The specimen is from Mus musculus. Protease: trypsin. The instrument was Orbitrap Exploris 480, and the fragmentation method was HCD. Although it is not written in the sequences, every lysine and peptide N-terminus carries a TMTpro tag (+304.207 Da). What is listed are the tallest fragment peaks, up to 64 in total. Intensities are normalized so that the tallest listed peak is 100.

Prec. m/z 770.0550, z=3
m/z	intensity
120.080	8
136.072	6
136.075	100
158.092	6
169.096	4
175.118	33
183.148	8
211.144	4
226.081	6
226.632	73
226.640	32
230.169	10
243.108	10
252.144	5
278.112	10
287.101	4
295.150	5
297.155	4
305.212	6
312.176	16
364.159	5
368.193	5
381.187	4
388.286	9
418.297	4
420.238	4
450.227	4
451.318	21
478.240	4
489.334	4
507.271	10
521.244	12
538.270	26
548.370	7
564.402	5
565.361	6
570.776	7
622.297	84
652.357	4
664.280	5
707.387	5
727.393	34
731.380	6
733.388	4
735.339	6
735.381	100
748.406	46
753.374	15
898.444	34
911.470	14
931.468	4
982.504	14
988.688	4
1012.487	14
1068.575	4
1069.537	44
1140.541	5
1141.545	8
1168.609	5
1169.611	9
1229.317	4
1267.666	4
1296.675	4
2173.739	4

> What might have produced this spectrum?
SDDIYNQVSAYPLPEHR
Estimated probability: 0.99

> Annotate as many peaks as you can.
y1 (175.118); y2 (312.176); y4 (538.270); y6 (748.406); y7 (911.470); y8 (982.504); y9 (1069.537); y10 (1168.609); y11 (1296.675); b2 (507.271); b3 (622.297); b4 (735.381); b5 (898.444); b6 (1012.487); b7 (1140.541); y1-17 (158.092); y2-17 (295.150); y4-17 (521.244); y6-17 (731.380); a4 (707.387); internal PL-28 (183.148); internal PL (211.144); internal NQ (243.108); internal YN (278.112); internal PEH (364.159); imm Y (136.075); whole tag (305.212)

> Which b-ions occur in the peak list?
b2, b3, b4, b5, b6 and b7.

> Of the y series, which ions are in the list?
y1, y2, y4, y6, y7, y8, y9, y10 and y11.

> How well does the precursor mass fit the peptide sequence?
The calculated value is m/z 770.0558, and the resulting error is -1.1 ppm.